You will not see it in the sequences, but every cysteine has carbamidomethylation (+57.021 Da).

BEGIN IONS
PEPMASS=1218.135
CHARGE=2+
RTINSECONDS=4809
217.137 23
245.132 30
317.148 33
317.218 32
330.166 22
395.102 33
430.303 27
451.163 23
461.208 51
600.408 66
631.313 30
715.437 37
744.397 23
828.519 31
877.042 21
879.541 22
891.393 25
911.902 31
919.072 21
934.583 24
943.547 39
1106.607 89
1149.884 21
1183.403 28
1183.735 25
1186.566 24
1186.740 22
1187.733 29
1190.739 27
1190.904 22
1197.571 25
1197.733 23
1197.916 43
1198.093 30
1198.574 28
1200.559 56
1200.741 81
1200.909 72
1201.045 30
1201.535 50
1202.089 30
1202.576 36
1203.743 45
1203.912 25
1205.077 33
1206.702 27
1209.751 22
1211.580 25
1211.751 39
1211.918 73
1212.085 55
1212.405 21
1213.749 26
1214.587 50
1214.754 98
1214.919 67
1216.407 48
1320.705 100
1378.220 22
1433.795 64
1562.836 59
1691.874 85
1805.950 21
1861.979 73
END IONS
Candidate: LMTDLGLEEIDVYDIDGLLGLK (confident)
Mods: none
Molecular formula: C109H179N23O37S
Calculated monoisotopic mass: 2434.2553 Da
Share of listed intensity explained: 35%
Measured neutral mass: 2434.255 Da
Residues whose order the peaks leave open: L1-M2, T3-D4, D11-V12, G17-L18, G20-K22
Labelled peaks: 217.137 a2, 245.132 b2, 317.218 y3, 330.166 internal TDL, 430.303 y4, 461.208 b4, 600.408 y6, 631.313 b6, 715.437 y7, 744.397 b7, 828.519 y8, 943.547 y9, 1106.607 y10, 1320.705 y12, 1433.795 y13, 1562.836 y14, 1691.874 y15, 1861.979 y17

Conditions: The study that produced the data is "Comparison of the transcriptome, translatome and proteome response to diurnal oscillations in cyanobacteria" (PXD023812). Origin (species): Synechocystis sp. PCC 6803 substr. GT-I. The sample: strain: PCC 6803 substrain GT-I; material: cells; medium: BG-11; setting: turbidostat photobioreactor, artificial day-night light regime, 7% CO2. Protein digestion was performed with trypsin. The peptide ions were fragmented by HCD; the mass spectrometer was Q Exactive HF.